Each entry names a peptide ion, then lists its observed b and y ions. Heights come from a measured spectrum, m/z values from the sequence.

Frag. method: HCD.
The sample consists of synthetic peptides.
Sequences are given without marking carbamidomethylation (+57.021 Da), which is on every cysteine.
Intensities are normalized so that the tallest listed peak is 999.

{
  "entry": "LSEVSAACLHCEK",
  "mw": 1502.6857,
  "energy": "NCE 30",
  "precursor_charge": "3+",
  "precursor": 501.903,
  "x": [147.113,201.123,276.155,330.166,423.683,429.234,436.186,459.202,494.721,538.237,573.245,587.771,652.292,686.329,695.808,846.360,917.397,931.455,988.434,1075.466,1174.534],
  "abundance": [283,742,62,97,81,45,249,209,281,999,255,494,278,188,696,267,322,30,156,377,55],
  "label": ["y1","b2","y2","b3","y6++","b4","y3","y7++","y8++","y9++","y4","y10++","y11++","y5","y12++","y6","y7","b9","y8","y9","y10"]
}

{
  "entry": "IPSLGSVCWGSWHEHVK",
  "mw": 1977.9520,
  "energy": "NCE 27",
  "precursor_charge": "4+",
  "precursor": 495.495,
  "x": [147.113,211.144,246.181,298.176,325.174,383.240,411.260,418.214,442.533,461.730,468.282,475.556,490.241,512.283,555.314,583.281,622.630,649.342,654.382,663.296,712.830,784.857,814.413,835.421,922.453,979.474],
  "abundance": [128,37,58,51,18,57,19,20,252,55,55,15,545,90,351,999,68,100,200,766,22,56,54,47,44,131],
  "label": ["y1","b2","y2","b3","y5++","y3","b4","y6++","y10+++","y7++","b5","y11+++","y8++","y4","b6","y9++","y16+++","y5","b7","y10++","y11++","y13++","b8","y6","y7","y8"]
}

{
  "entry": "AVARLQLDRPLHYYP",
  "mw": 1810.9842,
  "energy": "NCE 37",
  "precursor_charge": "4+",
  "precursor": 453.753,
  "x": [116.071,171.113,242.150,279.134,374.224,398.251,434.256,512.307,560.833,617.375,639.394,685.904,767.436,867.505],
  "abundance": [999,147,23,161,13,33,16,109,56,380,52,406,20,106],
  "label": ["y1","b2","b3","y2","b10+++","b4","b8++","b9++","b10++","b11++","b6","b12++","b13++","b8"]
}

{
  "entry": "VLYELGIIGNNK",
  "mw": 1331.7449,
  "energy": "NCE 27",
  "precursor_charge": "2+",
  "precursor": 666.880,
  "x": [147.113,213.160,545.304,617.346,715.410,828.494,957.536,958.561,1120.600],
  "abundance": [874,487,298,405,980,669,407,326,999],
  "label": ["y1","b2","y5","y11++","y7","y8","y9","b9","y10"]
}

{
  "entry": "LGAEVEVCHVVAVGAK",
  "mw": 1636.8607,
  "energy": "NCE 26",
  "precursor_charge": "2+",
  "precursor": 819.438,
  "x": [147.113,242.150,275.171,371.193,374.240,445.277,470.261,599.304,634.345,780.473,940.503,1039.572,1168.614,1264.635,1363.704],
  "abundance": [383,852,761,312,228,360,195,226,270,195,999,286,706,279,276],
  "label": ["y1","b3","y3","b4","y4","y5","b5","b6","y12++","y8","y9","y10","y11","b12","b13"]
}

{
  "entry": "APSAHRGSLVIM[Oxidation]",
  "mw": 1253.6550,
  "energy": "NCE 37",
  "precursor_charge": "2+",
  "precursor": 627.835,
  "x": [166.053,169.097,256.129,279.137,327.166,382.694,439.236,464.225,488.770,578.322,620.326,764.380,791.444,877.464,928.503,976.532,999.540,1086.572,1089.616],
  "abundance": [999,92,45,367,21,96,294,19,173,24,55,94,25,384,42,470,26,69,74],
  "label": ["y1","b2","b3","y2","b4","b8++","b9++","b5","b10++","y5","b6","b8","y7","b9","y8","b10","y9","y10","b11"]
}

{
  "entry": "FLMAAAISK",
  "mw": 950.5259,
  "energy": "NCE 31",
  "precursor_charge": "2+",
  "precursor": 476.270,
  "x": [147.113,234.145,261.160,346.194,347.229,392.200,402.736,418.266,463.237,489.303,534.274,560.340,691.381,804.465],
  "abundance": [47,135,417,23,102,26,13,70,11,152,6,367,999,124],
  "label": ["y1","y2","b2","y7++","y3","b3","y8++","y4","b4","y5","b5","y6","y7","y8"]
}

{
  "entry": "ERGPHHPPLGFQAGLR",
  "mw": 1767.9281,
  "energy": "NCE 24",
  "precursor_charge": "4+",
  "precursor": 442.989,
  "x": [175.119,208.634,272.664,288.203,303.488,341.182,345.224,357.675,360.190,406.202,409.212,416.262,451.899,454.728,475.578,476.262,511.270,528.303,532.279,539.781,544.320,577.284,613.315,677.344,691.389,714.343],
  "abundance": [97,43,31,40,10,18,404,73,69,98,35,750,124,33,24,11,166,100,27,999,207,42,598,185,12,162],
  "label": ["y1","y4++","y5++","y2","b8+++","b9+++","y3","b6++","b10+++","b7++","b11+++","y4","b12+++","b8++","b13+++","y13+++","b9++","y10++","b15+++","b10++","y5","b5","b11++","b12++","y6","b6"]
}

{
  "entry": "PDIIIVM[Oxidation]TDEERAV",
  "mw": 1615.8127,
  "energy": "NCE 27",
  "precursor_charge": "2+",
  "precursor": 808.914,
  "x": [213.087,326.171,345.224,439.255,474.267,533.248,552.339,603.310,646.332,651.408,702.874,714.856,718.337,750.374,798.443,819.384,899.491,966.420,1014.518,1065.488,1143.560,1178.572,1291.656,1404.740,1519.767],
  "abundance": [490,999,55,783,72,19,417,90,33,148,16,103,85,101,66,263,21,495,17,793,15,658,232,65,21],
  "label": ["b2","b3","y3","b4","y4","y9++","b5","y5","y11++","b6","y12++","b12++","y6","b13++","b7","y7","b8","y8","b9","y9","b10","y10","y11","y12","y13"]
}

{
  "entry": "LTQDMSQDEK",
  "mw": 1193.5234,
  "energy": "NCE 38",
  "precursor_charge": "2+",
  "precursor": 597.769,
  "x": [147.113,215.139,276.155,369.160,391.182,458.225,519.241,606.273,737.313,852.340,980.399,1081.447],
  "abundance": [264,295,676,26,557,49,271,979,658,999,245,233],
  "label": ["y1","b2","y2","y6++","y3","b4","y4","y5","y6","y7","y8","y9"]
}